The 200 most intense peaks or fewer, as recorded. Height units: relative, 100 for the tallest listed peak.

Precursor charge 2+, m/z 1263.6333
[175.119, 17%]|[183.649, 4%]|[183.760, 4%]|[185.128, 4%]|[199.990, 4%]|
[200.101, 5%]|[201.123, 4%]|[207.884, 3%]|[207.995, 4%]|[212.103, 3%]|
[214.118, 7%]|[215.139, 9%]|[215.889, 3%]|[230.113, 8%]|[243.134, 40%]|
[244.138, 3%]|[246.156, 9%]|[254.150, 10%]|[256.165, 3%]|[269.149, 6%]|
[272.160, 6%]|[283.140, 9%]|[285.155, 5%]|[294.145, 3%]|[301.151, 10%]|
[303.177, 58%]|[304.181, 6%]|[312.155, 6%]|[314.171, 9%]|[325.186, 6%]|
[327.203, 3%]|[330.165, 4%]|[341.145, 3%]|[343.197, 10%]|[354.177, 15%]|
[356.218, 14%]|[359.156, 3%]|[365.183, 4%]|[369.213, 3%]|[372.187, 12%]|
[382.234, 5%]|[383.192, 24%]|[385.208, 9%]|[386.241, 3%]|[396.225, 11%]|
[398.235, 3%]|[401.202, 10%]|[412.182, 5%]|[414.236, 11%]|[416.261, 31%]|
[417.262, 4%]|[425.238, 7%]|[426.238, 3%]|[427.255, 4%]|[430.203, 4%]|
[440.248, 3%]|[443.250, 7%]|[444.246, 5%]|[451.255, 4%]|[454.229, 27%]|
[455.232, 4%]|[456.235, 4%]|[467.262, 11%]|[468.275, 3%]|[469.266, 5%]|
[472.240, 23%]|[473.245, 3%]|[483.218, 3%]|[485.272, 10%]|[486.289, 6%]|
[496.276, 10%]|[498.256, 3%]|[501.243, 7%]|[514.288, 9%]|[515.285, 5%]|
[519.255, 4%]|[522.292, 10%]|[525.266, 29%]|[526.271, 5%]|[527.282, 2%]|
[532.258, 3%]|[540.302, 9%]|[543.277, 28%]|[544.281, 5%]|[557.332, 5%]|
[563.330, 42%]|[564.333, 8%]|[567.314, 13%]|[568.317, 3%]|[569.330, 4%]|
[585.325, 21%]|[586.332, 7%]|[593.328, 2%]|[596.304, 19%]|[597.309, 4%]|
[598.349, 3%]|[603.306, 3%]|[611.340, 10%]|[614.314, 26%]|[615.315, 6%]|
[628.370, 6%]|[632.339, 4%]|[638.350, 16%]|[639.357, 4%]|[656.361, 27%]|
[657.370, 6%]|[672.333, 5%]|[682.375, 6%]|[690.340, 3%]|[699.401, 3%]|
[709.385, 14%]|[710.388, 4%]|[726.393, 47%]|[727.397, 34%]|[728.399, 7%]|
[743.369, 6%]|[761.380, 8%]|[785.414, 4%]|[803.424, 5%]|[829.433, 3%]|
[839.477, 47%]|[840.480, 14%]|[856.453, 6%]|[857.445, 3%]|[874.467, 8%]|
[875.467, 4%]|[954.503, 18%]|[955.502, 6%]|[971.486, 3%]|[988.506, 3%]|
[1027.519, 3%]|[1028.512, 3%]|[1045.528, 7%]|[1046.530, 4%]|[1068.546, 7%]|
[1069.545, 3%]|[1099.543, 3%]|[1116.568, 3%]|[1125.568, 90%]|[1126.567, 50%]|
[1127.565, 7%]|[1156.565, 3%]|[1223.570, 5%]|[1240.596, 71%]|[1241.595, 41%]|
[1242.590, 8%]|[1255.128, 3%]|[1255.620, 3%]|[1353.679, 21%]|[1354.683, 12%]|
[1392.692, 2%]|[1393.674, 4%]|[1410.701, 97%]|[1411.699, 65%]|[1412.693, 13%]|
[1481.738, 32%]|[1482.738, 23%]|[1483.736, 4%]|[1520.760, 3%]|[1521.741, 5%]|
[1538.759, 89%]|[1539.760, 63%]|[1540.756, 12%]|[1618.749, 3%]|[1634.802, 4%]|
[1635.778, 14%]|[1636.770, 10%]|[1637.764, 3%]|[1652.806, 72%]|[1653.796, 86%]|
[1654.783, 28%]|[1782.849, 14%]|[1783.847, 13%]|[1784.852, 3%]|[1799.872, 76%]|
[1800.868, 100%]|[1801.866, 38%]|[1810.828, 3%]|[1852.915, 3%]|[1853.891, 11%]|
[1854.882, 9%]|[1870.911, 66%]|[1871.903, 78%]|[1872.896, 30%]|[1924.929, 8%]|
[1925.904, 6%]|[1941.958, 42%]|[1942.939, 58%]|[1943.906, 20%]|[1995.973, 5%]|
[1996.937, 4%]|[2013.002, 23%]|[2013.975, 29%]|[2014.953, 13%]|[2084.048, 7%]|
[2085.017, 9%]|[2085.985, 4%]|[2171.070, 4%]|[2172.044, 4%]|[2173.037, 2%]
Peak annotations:
175.12,y1
201.12,internal LS
212.10,internal SAA-H2O
214.12,internal AAA
215.14,a2
230.11,internal SAA
243.13,b2
244.14,b2 isotope
246.16,y2
254.15,internal LSA-H2O
272.16,internal LSA
285.16,internal AAAA
301.15,internal SAAA
303.18,y3
304.18,y3 isotope
312.16,internal ELS-H2O
330.17,internal ELS
343.20,internal LSAA
356.22,b3
401.20,internal ELSA
416.26,y4
417.26,y4 isotope
425.24,b4-H2O
426.24,b4-H2O isotope
443.25,b4
486.29,a5
496.28,b5-H2O
514.29,b5
557.33,a6
563.33,y5
564.33,y5 isotope
567.31,b6-H2O
568.32,b6-H2O isotope
585.33,b6
586.33,b6 isotope
628.37,a7
638.35,b7-H2O
639.36,b7-H2O isotope
656.36,b7
657.37,b7 isotope
709.39,b8-H2O
710.39,b8-H2O isotope
726.39,y6
727.40,y6 isotope
728.40,y6 2nd isotope
839.48,y7
840.48,y7 isotope
856.45,b9-H2O
874.47,b9
875.47,b9 isotope
954.50,y8
955.50,y8 isotope
988.51,b10
1027.52,b11-H2O
1045.53,b11
1046.53,b11 isotope
1068.55,y9
1069.55,y9 isotope
1099.54,b12-NH3
1116.57,b12
1125.57,y10
1126.57,y10 isotope
1127.57,y10 2nd isotope
1156.57,b13-NH3
1223.57,y11-NH3
1240.60,y11
1241.60,y11 isotope
1242.59,y11 2nd isotope
1255.13,precursor-NH3^2+
1255.62,precursor-NH3^2+ isotope
1353.68,y12
1354.68,y12 isotope
1392.69,y13-H2O
1393.67,y13-NH3
1410.70,y13
1411.70,y13 isotope
1412.69,y13 2nd isotope
1481.74,y14
1482.74,y14 isotope
1483.74,y14 2nd isotope
1520.76,y15-H2O
1521.74,y15-NH3
1538.76,y15
1539.76,y15 isotope
1540.76,y15 2nd isotope
1634.80,y16-H2O
1635.78,y16-NH3
1636.77,y16-NH3 isotope
1637.76,y16-NH3 2nd isotope
1652.81,y16
1653.80,y16 isotope
1799.87,y17
1800.87,b19
1801.87,b19 isotope
1853.89,y18-NH3
1854.88,y18-NH3 isotope
1870.91,y18
1871.90,y18 isotope
1872.90,y18 2nd isotope
1924.93,y19-NH3
1941.96,y19
Top candidate: LELSAAAAFNGAGIDGNDIYFLGAR (confidence 0.99)
Chemical formula: C113H172N30O36 | Theoretical neutral mass: 2525.2551 Da | Mass error: -1.2 ppm | Intensity explained: 73% | Cleavages seen: 23 of 24 | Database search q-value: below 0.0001 | Protein: Outer membrane porin (Pden_2763, A1B5Q3) | Position in protein: 253-277 | Neutral mass: 2525.252 Da

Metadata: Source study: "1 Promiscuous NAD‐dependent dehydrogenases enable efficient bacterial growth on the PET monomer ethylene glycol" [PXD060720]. The biological material was derived from Paracoccus denitrificans SD1. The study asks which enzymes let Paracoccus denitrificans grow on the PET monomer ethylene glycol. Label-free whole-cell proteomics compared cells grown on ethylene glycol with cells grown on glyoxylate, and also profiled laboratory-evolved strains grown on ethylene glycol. Recorded for this sample: material: cells. Proteolysis was carried out with trypsin. Run on Orbitrap Exploris 480, fragmented with HCD.